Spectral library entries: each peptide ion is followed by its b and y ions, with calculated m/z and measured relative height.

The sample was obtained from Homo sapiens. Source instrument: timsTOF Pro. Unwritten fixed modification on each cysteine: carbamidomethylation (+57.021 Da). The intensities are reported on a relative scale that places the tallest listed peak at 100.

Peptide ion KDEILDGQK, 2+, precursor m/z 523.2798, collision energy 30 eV
<peak mz="332.193" i="63"/> = y3
<peak mz="447.220" i="67"/> = y4
<peak mz="486.256" i="60"/> = b4
<peak mz="560.304" i="79"/> = y5
<peak mz="599.340" i="27"/> = b5
<peak mz="673.388" i="53"/> = y6
<peak mz="714.367" i="54"/> = b6
<peak mz="771.388" i="97"/> = b7
<peak mz="802.430" i="56"/> = y7
<peak mz="917.457" i="100"/> = y8

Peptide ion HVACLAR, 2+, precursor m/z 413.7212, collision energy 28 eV
<peak mz="237.135" i="21"/> = b2
<peak mz="308.172" i="7"/> = b3
<peak mz="359.240" i="19"/> = y3
<peak mz="519.271" i="14"/> = y4
<peak mz="590.308" i="100"/> = y5
<peak mz="652.324" i="15"/> = b6
<peak mz="689.376" i="58"/> = y6

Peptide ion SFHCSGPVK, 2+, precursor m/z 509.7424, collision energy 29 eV
<peak mz="372.167" i="100"/> = b3
<peak mz="400.255" i="56"/> = y4
<peak mz="487.287" i="56"/> = y5
<peak mz="619.229" i="49"/> = b5
<peak mz="647.318" i="28"/> = y6
<peak mz="676.251" i="31"/> = b6
<peak mz="784.377" i="32"/> = y7

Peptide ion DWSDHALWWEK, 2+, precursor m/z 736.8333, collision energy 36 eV
<peak mz="276.155" i="80"/> = y2
<peak mz="302.114" i="44"/> = b2
<peak mz="462.235" i="44"/> = y3
<peak mz="504.173" i="76"/> = b4
<peak mz="641.231" i="36"/> = b5
<peak mz="648.314" i="100"/> = y4
<peak mz="712.269" i="45"/> = b6
<peak mz="761.398" i="53"/> = y5
<peak mz="825.353" i="39"/> = b7
<peak mz="832.435" i="28"/> = y6
<peak mz="969.494" i="28"/> = y7
<peak mz="1011.432" i="53"/> = b8
<peak mz="1171.553" i="26"/> = y9
<peak mz="1326.554" i="37"/> = b10

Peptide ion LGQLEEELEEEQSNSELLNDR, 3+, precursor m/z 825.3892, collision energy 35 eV
<peak mz="290.146" i="54"/> = y2
<peak mz="404.189" i="63"/> = y3
<peak mz="517.273" i="67"/> = y4
<peak mz="541.298" i="91"/> = b5
<peak mz="588.286" i="62"/> = y10(2+)
<peak mz="630.357" i="98"/> = y5
<peak mz="670.341" i="20"/> = b6
<peak mz="759.400" i="71"/> = y6
<peak mz="799.383" i="53"/> = b7
<peak mz="846.432" i="100"/> = y7
<peak mz="912.467" i="31"/> = b8
<peak mz="960.474" i="62"/> = y8
<peak mz="1031.956" i="63"/> = y17(2+)
<peak mz="1041.510" i="18"/> = b9
<peak mz="1047.506" i="22"/> = y9
<peak mz="1170.552" i="38"/> = b10
<peak mz="1175.565" i="22"/> = y10
<peak mz="1299.595" i="43"/> = b11
<peak mz="1514.686" i="52"/> = b13

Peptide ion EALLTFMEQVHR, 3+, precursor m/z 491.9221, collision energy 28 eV
<peak mz="312.178" i="39"/> = y2
<peak mz="400.198" i="100"/> = y6(2+)
<peak mz="411.246" i="62"/> = y3
<peak mz="473.732" i="51"/> = y7(2+)
<peak mz="524.256" i="69"/> = y8(2+)
<peak mz="539.305" i="48"/> = y4
<peak mz="637.340" i="46"/> = y10(2+)
<peak mz="650.324" i="49"/> = b11(2+)
<peak mz="668.347" i="46"/> = y5
<peak mz="799.388" i="39"/> = y6
<peak mz="946.456" i="45"/> = y7
<peak mz="1047.504" i="30"/> = y8

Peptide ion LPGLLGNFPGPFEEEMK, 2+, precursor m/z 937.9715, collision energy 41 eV
<peak mz="268.166" i="38"/> = b3
<peak mz="278.153" i="36"/> = y2
<peak mz="381.250" i="64"/> = b4
<peak mz="407.196" i="36"/> = y3
<peak mz="494.334" i="50"/> = b5
<peak mz="536.238" i="22"/> = y4
<peak mz="551.355" i="52"/> = b6
<peak mz="665.281" i="40"/> = y5
<peak mz="665.398" i="43"/> = b7
<peak mz="812.466" i="40"/> = b8
<peak mz="909.402" i="37"/> = y7
<peak mz="909.519" i="58"/> = b9
<peak mz="966.424" i="34"/> = y8
<peak mz="966.541" i="43"/> = b10
<peak mz="1063.476" i="100"/> = y9
<peak mz="1210.545" i="23"/> = y10
<peak mz="1210.662" i="19"/> = b12
<peak mz="1324.588" i="20"/> = y11
<peak mz="1339.704" i="47"/> = b13
<peak mz="1381.609" i="18"/> = y12
<peak mz="1494.693" i="39"/> = y13

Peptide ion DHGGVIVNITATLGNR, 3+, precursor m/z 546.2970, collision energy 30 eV
<peak mz="290.148" i="50"/> = b6(2+)
<peak mz="310.115" i="52"/> = b3
<peak mz="339.682" i="44"/> = b7(2+)
<peak mz="346.183" i="36"/> = y3
<peak mz="367.136" i="35"/> = b4
<peak mz="459.267" i="47"/> = y4
<peak mz="466.204" i="74"/> = b5
<peak mz="560.315" i="41"/> = y5
<peak mz="579.289" i="100"/> = b6
<peak mz="631.352" i="68"/> = y6
<peak mz="678.357" i="52"/> = b7
<peak mz="732.400" i="57"/> = y7
<peak mz="792.400" i="37"/> = b8
<peak mz="845.484" i="17"/> = y8
<peak mz="905.484" i="20"/> = b9
<peak mz="1006.532" i="17"/> = b10
<peak mz="1077.569" i="34"/> = b11

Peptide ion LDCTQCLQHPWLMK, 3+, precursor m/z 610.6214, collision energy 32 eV
<peak mz="278.153" i="62"/> = y2
<peak mz="389.149" i="69"/> = b3
<peak mz="391.237" i="81"/> = y3
<peak mz="618.255" i="74"/> = b5
<peak mz="670.834" i="59"/> = y10(2+)
<peak mz="674.369" i="70"/> = y5
<peak mz="721.358" i="67"/> = y11(2+)
<peak mz="811.428" i="47"/> = y6
<peak mz="842.376" i="57"/> = b13(2+)
<peak mz="858.886" i="100"/> = y13(2+)
<peak mz="939.487" i="41"/> = y7
<peak mz="1052.571" i="46"/> = y8
<peak mz="1212.602" i="63"/> = y9
<peak mz="1439.620" i="33"/> = b11

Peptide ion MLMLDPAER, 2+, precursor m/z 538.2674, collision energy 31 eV
<peak mz="245.132" i="34"/> = b2
<peak mz="375.199" i="22"/> = y3
<peak mz="376.172" i="28"/> = b3
<peak mz="472.251" i="69"/> = y4
<peak mz="587.278" i="66"/> = y5
<peak mz="700.362" i="64"/> = y6
<peak mz="772.373" i="12"/> = b7
<peak mz="831.403" i="100"/> = y7
<peak mz="944.487" i="23"/> = y8

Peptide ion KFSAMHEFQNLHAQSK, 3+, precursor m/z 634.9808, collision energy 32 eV
<peak mz="433.241" i="82"/> = y4
<peak mz="434.240" i="56"/> = b4
<peak mz="553.758" i="75"/> = b9(2+)
<peak mz="565.280" i="55"/> = b5
<peak mz="570.299" i="5"/> = y5
<peak mz="601.302" i="43"/> = y10(2+)
<peak mz="610.779" i="35"/> = b10(2+)
<peak mz="669.831" i="67"/> = y11(2+)
<peak mz="683.383" i="35"/> = y6
<peak mz="702.339" i="37"/> = b6
<peak mz="735.351" i="62"/> = y12(2+)
<peak mz="735.851" i="36"/> = b12(2+)
<peak mz="770.870" i="73"/> = y13(2+)
<peak mz="771.370" i="53"/> = b13(2+)
<peak mz="797.426" i="54"/> = y7
<peak mz="814.386" i="57"/> = y14(2+)
<peak mz="831.382" i="32"/> = b7
<peak mz="887.920" i="81"/> = y15(2+)
<peak mz="925.485" i="30"/> = y8
<peak mz="1106.509" i="100"/> = b9
<peak mz="1201.596" i="31"/> = y10